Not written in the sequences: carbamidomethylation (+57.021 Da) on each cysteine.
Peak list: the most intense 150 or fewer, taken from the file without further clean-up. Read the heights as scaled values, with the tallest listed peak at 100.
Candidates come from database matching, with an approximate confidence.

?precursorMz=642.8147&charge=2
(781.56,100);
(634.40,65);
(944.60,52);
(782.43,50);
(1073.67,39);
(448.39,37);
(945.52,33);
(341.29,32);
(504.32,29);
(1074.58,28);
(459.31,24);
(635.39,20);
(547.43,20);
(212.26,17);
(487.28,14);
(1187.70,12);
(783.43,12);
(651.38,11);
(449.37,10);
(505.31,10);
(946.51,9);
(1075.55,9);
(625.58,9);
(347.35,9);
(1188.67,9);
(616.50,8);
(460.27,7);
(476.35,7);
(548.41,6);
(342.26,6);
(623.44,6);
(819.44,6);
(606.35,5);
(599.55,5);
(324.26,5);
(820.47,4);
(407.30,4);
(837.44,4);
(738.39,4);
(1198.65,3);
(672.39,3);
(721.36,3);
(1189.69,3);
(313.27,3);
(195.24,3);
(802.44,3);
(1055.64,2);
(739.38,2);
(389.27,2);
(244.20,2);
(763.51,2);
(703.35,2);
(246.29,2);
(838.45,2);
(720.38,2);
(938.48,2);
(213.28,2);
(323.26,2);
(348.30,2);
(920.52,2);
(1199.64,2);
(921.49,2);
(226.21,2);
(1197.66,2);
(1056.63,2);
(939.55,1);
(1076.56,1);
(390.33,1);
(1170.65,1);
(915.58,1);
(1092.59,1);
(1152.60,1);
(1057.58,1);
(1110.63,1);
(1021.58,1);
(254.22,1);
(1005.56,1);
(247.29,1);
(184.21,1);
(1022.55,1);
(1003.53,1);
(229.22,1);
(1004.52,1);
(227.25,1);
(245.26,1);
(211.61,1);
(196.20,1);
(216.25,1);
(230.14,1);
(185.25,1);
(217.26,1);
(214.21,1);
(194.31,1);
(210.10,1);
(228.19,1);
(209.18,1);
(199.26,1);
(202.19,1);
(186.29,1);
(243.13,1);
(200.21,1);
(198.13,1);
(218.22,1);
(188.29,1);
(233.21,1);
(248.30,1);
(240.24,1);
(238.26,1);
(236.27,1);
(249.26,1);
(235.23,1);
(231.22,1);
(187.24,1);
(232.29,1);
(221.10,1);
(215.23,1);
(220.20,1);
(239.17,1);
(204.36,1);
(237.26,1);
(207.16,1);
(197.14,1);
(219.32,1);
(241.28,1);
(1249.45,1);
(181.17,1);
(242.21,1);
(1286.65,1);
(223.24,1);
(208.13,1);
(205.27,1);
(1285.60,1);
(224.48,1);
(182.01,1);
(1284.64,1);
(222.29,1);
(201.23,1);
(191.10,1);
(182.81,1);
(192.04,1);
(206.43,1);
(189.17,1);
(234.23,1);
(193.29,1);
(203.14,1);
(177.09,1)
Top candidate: PNEYFSVTTAR - confident, 99%
Mods: none
Molecular formula: C57H85N15O19
Precursor mass error: +0.2 ppm
Explained intensity: 72%
Protein: SWI/SNF complex subunit SWI3 (SWI3, P32591)
Measured neutral mass: 1283.615 Da
Cleavage: one end was not made by the enzyme
Peak annotations: y2 = 246.29, y3 = 347.35, y4 = 448.39, y5 = 547.43, y7 = 781.56, y8 = 944.60, y9 = 1073.67, y10 = 1187.70, b2 = 212.26, b3 = 341.29, b4 = 504.32, b5 = 651.38, b6 = 738.39, b7 = 837.44, b8 = 938.48, y6-H2O = 616.50, y7-H2O = 763.51, y9-H2O = 1055.64, b2-NH3 = 195.24, b3-NH3 = 324.26, b4-NH3 = 487.28, b6-H2O = 720.38, b6-NH3 = 721.36, b7-H2O = 819.44, a3 = 313.27, a4 = 476.35, a5 = 623.44, y4 iso1 = 449.37, b4 iso1 = 505.31, y5 iso1 = 548.41, b6 iso1 = 739.38, y7 iso1 = 782.43, b7 iso1 = 838.45, b8 iso1 = 939.55, y8 iso1 = 945.52, y9 iso1 = 1074.58, y10 iso1 = 1188.67

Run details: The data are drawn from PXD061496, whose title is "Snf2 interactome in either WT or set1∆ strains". Material from Saccharomyces cerevisiae was analysed. The sample: material: Snf2-GFP affinity purification; extract: GFP nanobody pull-down, in-gel trypsin digest. Digest: trypsin. Data acquired on Orbitrap Fusion. Expect fragment mass errors of up to 0.5 m/z.